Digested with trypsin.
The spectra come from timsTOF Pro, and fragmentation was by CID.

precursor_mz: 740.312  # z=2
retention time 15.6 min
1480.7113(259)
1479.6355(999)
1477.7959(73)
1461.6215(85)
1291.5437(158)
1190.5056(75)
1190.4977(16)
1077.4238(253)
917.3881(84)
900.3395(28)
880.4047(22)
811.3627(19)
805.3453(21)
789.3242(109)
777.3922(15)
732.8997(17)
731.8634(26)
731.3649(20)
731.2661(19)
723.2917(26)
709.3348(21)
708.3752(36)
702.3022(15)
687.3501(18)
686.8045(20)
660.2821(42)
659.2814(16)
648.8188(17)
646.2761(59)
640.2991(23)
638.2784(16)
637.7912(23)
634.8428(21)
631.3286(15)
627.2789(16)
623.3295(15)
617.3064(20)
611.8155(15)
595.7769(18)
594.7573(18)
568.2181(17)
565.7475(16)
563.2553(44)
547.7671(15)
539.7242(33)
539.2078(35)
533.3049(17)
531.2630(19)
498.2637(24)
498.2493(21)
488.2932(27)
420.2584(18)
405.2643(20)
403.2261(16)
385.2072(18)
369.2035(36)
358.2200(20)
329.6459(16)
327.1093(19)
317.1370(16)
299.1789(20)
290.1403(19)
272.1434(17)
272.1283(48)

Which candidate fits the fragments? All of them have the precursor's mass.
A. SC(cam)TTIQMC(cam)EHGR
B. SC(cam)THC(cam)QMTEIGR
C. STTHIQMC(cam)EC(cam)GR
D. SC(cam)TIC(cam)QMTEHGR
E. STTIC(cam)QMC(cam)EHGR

STTIC(cam)QMC(cam)EHGR, option E. b and y ions matched to peaks: 5 for A, 0 for B, 4 for C, 2 for D and 12 for E.

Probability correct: 99%
Ions assigned: b3-H2O 272.1283, b3 290.1403, y3 369.2035, b4-H2O 385.2072, b4 403.2261, y4 498.2493, y8++ 539.2078, b5 563.2553, y10++ 646.2761, y6 789.3242, b7-NH3 805.3453, y7-NH3 900.3395, y7 917.3881, y8 1077.4238, y9 1190.4977, y10 1291.5437, p 1479.6355